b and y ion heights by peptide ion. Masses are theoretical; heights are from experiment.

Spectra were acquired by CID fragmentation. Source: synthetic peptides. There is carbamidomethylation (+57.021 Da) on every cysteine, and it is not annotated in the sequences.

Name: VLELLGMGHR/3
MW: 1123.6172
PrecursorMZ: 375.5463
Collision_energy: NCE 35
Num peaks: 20
175.1190 3 y1
185.1033 25 y3++
213.1598 17 b2
250.6236 1 y4++
279.1343 6 y5++
312.1779 2 y2
335.6763 3 y6++
342.2024 11 b3
369.1993 13 y3
392.2184 13 y7++
455.2864 2 b4
456.7396 100 y8++
475.7600 1 b9++
500.2398 1 y4
513.2817 38 y9++
557.2613 3 y5
568.3705 1 b5
625.3920 2 b6
670.3453 1 y6
783.4294 1 y7

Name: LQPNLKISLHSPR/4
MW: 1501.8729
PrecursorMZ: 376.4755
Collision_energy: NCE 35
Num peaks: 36
136.5895 1 y2++
166.0924 1 y4+++
175.1190 1 y1
180.1055 1 y3++
242.1499 9 b2
248.6350 1 y4++
270.4925 1 y7+++
272.1717 1 y2
305.1770 1 y5++
339.2027 1 b3
359.2037 2 y3
382.2328 1 b10+++
388.8998 1 y10+++
404.2580 1 b7++
405.2350 1 y7++
411.2434 1 b11+++
421.2507 100 y11+++
443.5944 1 b12+++
447.7740 1 b8++
463.9369 1 y12+++
469.2825 1 y8++
496.2627 1 y4
504.3160 1 b9++
525.8246 1 y9++
566.3297 1 b5
582.8460 1 y10++
609.3467 1 y5
616.3615 1 b11++
631.3724 1 y11++
664.8879 1 b12++
694.4246 1 b6
695.4017 1 y12++
696.3787 1 y6
807.5087 1 b7
809.4628 1 y7
894.5407 1 b8

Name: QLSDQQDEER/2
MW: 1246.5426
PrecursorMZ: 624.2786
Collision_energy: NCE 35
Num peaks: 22
175.1190 1 y1
242.1499 13 b2
304.1616 50 y2
329.1819 3 b3
338.6485 1 y5++
402.6778 12 y6++
433.2041 50 y3
444.2089 18 b4
460.1912 18 y7++
503.7072 95 y8++
548.2311 100 y4
560.2493 10 y9++
572.2675 9 b5
676.2897 84 y5
700.3260 4 b6
804.3483 45 y6
815.3530 6 b7
919.3752 29 y7
944.3956 8 b8
1006.4072 92 y8
1073.4382 3 b9
1119.4912 1 y9

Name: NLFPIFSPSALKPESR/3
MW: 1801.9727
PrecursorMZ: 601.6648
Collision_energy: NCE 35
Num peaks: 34
175.1190 1 y1
196.1004 1 y3++
228.1343 3 b2
262.1510 1 y2
308.6743 1 y5++
365.2163 1 y6++
375.2027 20 b3
391.1936 1 y3
444.2509 1 y8++
472.2554 1 b4
488.2463 4 y4
492.7773 1 y9++
585.3395 3 b5
616.3413 1 y5
658.3741 1 b12++
666.3695 1 y12++
706.9005 1 b13++
714.8959 100 y13++
729.4254 1 y6
732.4079 1 b6
771.4218 2 b14++
788.4301 35 y14++
800.4625 1 y7
814.9377 1 b15++
819.4399 1 b7
844.9722 1 y15++
887.4945 1 y8
916.4927 1 b8
984.5472 1 y9
1071.5793 1 y10
1074.5619 1 b10
1187.6459 1 b11
1218.6477 1 y11
1315.7408 1 b12

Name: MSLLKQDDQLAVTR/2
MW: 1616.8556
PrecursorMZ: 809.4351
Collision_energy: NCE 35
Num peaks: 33
276.1666 6 y2
332.1638 15 b3
375.2350 8 y3
401.7245 1 y7++
445.2479 8 b4
446.2722 13 y4
466.2313 1 b8++
523.2673 1 y9++
530.2606 1 b9++
559.3562 8 y5
573.3429 4 b5
587.3148 23 y10++
643.8568 17 y11++
671.8554 2 b12++
687.4148 64 y6
700.3988 13 y12++
701.4014 16 b6
722.3792 1 b13++
743.9149 10 y13++
802.4418 22 y7
816.4284 3 b7
917.4687 43 y8
931.4553 39 b8
1045.5272 100 y9
1059.5139 3 b9
1172.5980 5 b10
1173.6222 41 y10
1243.6351 5 b11
1286.7063 5 y11
1342.7035 8 b12
1399.7904 1 y12
1443.7512 2 b13
1486.8224 1 y13

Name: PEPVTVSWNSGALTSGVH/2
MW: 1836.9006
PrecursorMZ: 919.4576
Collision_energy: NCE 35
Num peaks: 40
255.1452 1 y2
312.1666 1 y3
324.1554 2 b3
399.1987 4 y4
414.7141 1 y9++
423.2238 7 b4
471.7356 1 y10++
500.2463 7 y5
524.2715 3 b5
564.7753 1 y11++
608.2913 1 y12++
613.3304 6 y6
623.3399 9 b6
657.8255 1 y13++
684.3675 3 y7
708.3493 2 y14++
710.3719 4 b7
741.3890 9 y8
757.8835 1 y15++
806.4099 100 y16++
828.4210 14 y9
870.9312 3 y17++
896.4512 5 b8
942.4639 19 y10
1010.4942 3 b9
1097.5262 2 b10
1128.5432 21 y11
1154.5476 1 b11
1215.5753 64 y12
1225.5848 3 b12
1314.6437 13 y13
1338.6688 4 b13
1415.6914 18 y14
1439.7166 3 b14
1514.7598 1 y15
1526.7485 1 b15
1583.7700 1 b16
1611.8125 7 y16
1682.8384 6 b17
1740.8551 1 y17

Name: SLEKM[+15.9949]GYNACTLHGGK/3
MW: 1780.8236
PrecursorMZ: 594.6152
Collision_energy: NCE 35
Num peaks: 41
201.1234 12 b2
204.1343 2 y2
256.1530 1 y5++
261.1557 14 y3
303.1518 1 b5++
306.6768 3 y6++
330.1660 5 b3
386.6922 8 y7++
398.2146 15 y4
413.1942 4 b7++
422.2107 13 y8++
458.2609 5 b4
470.2157 10 b8++
479.2322 15 y9++
505.7342 24 b9++
511.2987 14 y5
560.7639 6 y10++
585.7495 66 b10++
589.2746 3 y11++
605.2963 3 b5
612.3464 34 y6
636.2734 3 b11++
662.3178 20 b6
662.7923 20 y12++
692.8154 4 b12++
726.8398 31 y13++
761.3448 25 b13++
772.3770 41 y7
789.8556 5 b14++
791.3610 100 y14++
818.3663 7 b15++
825.3811 13 b7
843.4141 25 y8
939.4241 6 b8
957.4571 9 y9
1010.4612 8 b9
1170.4918 1 b10
1177.5419 1 y11
1271.5394 1 b11
1324.5773 1 y12
1384.6235 1 b12

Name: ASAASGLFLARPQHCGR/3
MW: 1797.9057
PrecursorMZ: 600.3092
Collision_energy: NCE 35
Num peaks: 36
175.1190 1 y1
230.1135 5 b3
232.1404 2 y2
265.1186 1 y4++
301.1506 7 b4
377.6743 1 y6++
388.1827 3 b5
392.1711 1 y3
445.2041 2 b6
455.7249 27 y7++
491.2434 25 y8++
523.2931 8 b11++
529.2300 4 y4
547.7855 66 y9++
558.2882 7 b7
571.8195 20 b12++
621.3196 51 y10++
635.8488 1 b13++
657.2886 1 y5
677.8617 20 y11++
704.3782 2 b14++
705.3566 3 b8
706.3724 40 y12++
749.8884 100 y13++
754.3413 12 y6
784.3936 42 b15++
785.4070 83 y14++
818.4407 4 b9
820.9255 58 y15++
864.4415 7 y16++
889.4778 4 b10
910.4424 1 y7
981.4796 1 y8
1045.5789 1 b11
1094.5636 1 y9
1142.6317 1 b12